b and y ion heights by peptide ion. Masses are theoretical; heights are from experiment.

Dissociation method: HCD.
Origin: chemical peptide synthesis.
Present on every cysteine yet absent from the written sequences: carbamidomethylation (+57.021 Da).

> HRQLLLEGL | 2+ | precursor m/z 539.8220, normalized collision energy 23
- 132.102|62 [y1]
- 189.123|123 [y2]
- 294.167|37 [b2]
- 318.166|114 [y3]
- 324.701|80 [b5²⁺]
- 381.243|218 [b6²⁺]
- 422.226|12 [b3]
- 431.250|98 [y4]
- 445.764|999 [b7²⁺]
- 474.275|459 [b8²⁺]
- 535.310|102 [b4]
- 544.334|40 [y5]
- 648.394|254 [b5]
- 761.478|334 [b6]
- 785.477|18 [y7]
- 890.521|165 [b7]
- 941.578|29 [y8]
- 947.542|61 [b8]

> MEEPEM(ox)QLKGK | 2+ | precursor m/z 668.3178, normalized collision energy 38
- 147.113|95 [y1]
- 204.134|429 [y2]
- 261.090|999 [b2]
- 332.229|284 [y3]
- 360.707|11 [y6²⁺]
- 390.133|163 [b3]
- 425.229|11 [y7²⁺]
- 445.313|151 [y4]
- 473.755|313 [y8²⁺]
- 573.372|81 [y5]
- 602.798|9 [y10²⁺]
- 720.407|115 [y6]
- 849.450|73 [y7]
- 946.503|331 [y8]
- 1075.545|48 [y9]
- 1204.588|18 [y10]

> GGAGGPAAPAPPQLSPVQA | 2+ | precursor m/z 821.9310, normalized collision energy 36
- 186.087|45 [b3]
- 218.114|999 [y2]
- 243.109|41 [b4]
- 300.130|139 [b5]
- 317.182|116 [y3]
- 414.235|756 [y4]
- 468.220|339 [b7]
- 501.267|182 [y5]
- 539.257|520 [b8]
- 636.310|173 [b9]
- 707.347|570 [b10]
- 742.409|25 [y7]
- 804.400|136 [b11]
- 839.462|86 [y8]
- 901.453|53 [b12]
- 936.515|980 [y9]
- 1029.511|121 [b13]
- 1104.605|58 [y11]
- 1142.595|54 [b14]
- 1229.627|128 [b15]

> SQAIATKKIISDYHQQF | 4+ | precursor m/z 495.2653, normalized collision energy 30
- 166.086|999 [y1]
- 216.098|689 [b2]
- 280.135|20 [y4²⁺]
- 287.135|276 [b3]
- 294.145|34 [y2]
- 400.219|60 [b4]
- 469.586|16 [y11³⁺]
- 519.619|42 [b14³⁺]
- 526.947|30 [y13³⁺]
- 527.835|25 [b10²⁺]
- 562.305|134 [b15³⁺]
- 564.642|38 [y14³⁺]
- 572.304|34 [b6]
- 588.321|93 [y15³⁺]
- 604.992|115 [b16³⁺]
- 628.864|48 [b12²⁺]
- 700.399|26 [b7]
- 722.326|46 [y5]
- 754.399|28 [y12²⁺]
- 778.925|92 [b14²⁺]
- 789.917|70 [y13²⁺]
- 842.954|49 [b15²⁺]
- 924.385|38 [y7]

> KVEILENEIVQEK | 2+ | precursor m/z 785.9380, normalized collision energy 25
- 147.113|138 [y1]
- 228.171|200 [b2]
- 276.155|384 [y2]
- 357.213|186 [b3]
- 404.214|354 [y3]
- 470.297|348 [b4]
- 503.282|434 [y4]
- 583.381|234 [b5]
- 616.366|161 [y5]
- 712.424|202 [b6]
- 721.891|49 [y12²⁺]
- 745.409|86 [y6]
- 859.452|381 [y7]
- 955.509|189 [b8]
- 988.495|801 [y8]
- 1068.594|402 [b9]
- 1101.579|934 [y9]
- 1167.662|434 [b10]
- 1214.663|430 [y10]
- 1295.721|216 [b11]
- 1343.705|999 [y11]
- 1424.763|170 [b12]
- 1442.774|446 [y12]

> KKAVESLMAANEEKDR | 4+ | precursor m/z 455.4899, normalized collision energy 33
- 129.102|943 [b2²⁺]
- 175.119|479 [y1]
- 214.155|34 [b4²⁺]
- 257.197|57 [b2]
- 278.676|13 [b5²⁺]
- 290.146|109 [y2]
- 322.192|36 [b6²⁺]
- 328.234|17 [b3]
- 338.667|22 [y5²⁺]
- 355.166|37 [y9³⁺]
- 378.734|25 [b7²⁺]
- 395.688|270 [y6²⁺]
- 418.241|158 [y3]
- 427.303|46 [b4]
- 431.207|548 [y7²⁺]
- 444.255|13 [b8²⁺]
- 466.725|999 [y8²⁺]
- 479.773|44 [b9²⁺]
- 510.605|13 [b14³⁺]
- 515.292|29 [b10²⁺]
- 532.245|664 [y9²⁺]
- 547.283|160 [y4]
- 556.345|52 [b5]
- 588.788|52 [y10²⁺]
- 632.304|40 [y11²⁺]
- 643.377|125 [b6]
- 676.326|106 [y5]
- 701.356|15 [b13²⁺]
- 756.461|64 [b7]
- 790.369|141 [y6]
- 861.406|151 [y7]
- 932.443|106 [y8]
- 1063.484|21 [y9]

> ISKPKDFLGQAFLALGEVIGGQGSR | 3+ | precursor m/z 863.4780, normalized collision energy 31
- 175.119|88 [y1]
- 201.123|123 [b2]
- 319.172|56 [y3]
- 329.218|42 [b3]
- 447.231|28 [y4]
- 504.252|177 [y5]
- 536.791|29 [y11²⁺]
- 557.816|33 [b10²⁺]
- 561.274|605 [y6]
- 593.335|172 [b11²⁺]
- 628.852|43 [y13²⁺]
- 666.869|208 [b12²⁺]
- 669.393|24 [b6]
- 674.358|549 [y7]
- 702.386|74 [y14²⁺]
- 723.411|121 [b13²⁺]
- 758.930|287 [b14²⁺]
- 773.426|272 [y8]
- 815.472|109 [b15²⁺]
- 816.461|55 [b7]
- 843.983|54 [b16²⁺]
- 902.469|266 [y9]
- 908.504|107 [b17²⁺]
- 929.545|60 [b8]
- 958.038|40 [b18²⁺]
- 959.490|999 [y10]
- 986.567|40 [b9]
- 1072.575|382 [y11]
- 1114.625|56 [b10]
- 1130.608|32 [y22²⁺]
- 1143.612|307 [y12]
- 1185.663|64 [b11]
- 1256.696|120 [y13]
- 1332.731|67 [b12]
- 1403.764|64 [y14]
- 1445.815|25 [b13]
- 1516.852|62 [b14]

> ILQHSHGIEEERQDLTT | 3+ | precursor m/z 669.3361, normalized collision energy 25
- 120.066|378 [y1]
- 221.113|346 [y2]
- 227.175|106 [b2]
- 334.197|13 [y3]
- 355.234|39 [b3]
- 358.696|30 [b6²⁺]
- 387.206|110 [b7²⁺]
- 443.748|128 [b8²⁺]
- 492.293|32 [b4]
- 508.270|122 [b9²⁺]
- 572.791|70 [b10²⁺]
- 577.283|9 [y5]
- 579.325|22 [b5]
- 637.312|31 [b11²⁺]
- 714.342|28 [y12²⁺]
- 716.384|45 [b6]
- 733.384|25 [y6]
- 757.858|56 [y13²⁺]
- 773.405|34 [b7]
- 779.392|35 [b13²⁺]
- 826.387|116 [y14²⁺]
- 836.906|548 [b14²⁺]
- 862.427|36 [y7]
- 886.489|23 [b8]
- 890.416|188 [y15²⁺]
- 893.448|999 [b15²⁺]
- 943.971|543 [b16²⁺]
- 946.958|106 [y16²⁺]
- 991.469|52 [y8]
- 1015.532|13 [b9]
- 1120.512|90 [y9]
- 1144.575|12 [b10]
- 1273.617|6 [b11]
- 1290.617|34 [y11]
- 1427.676|7 [y12]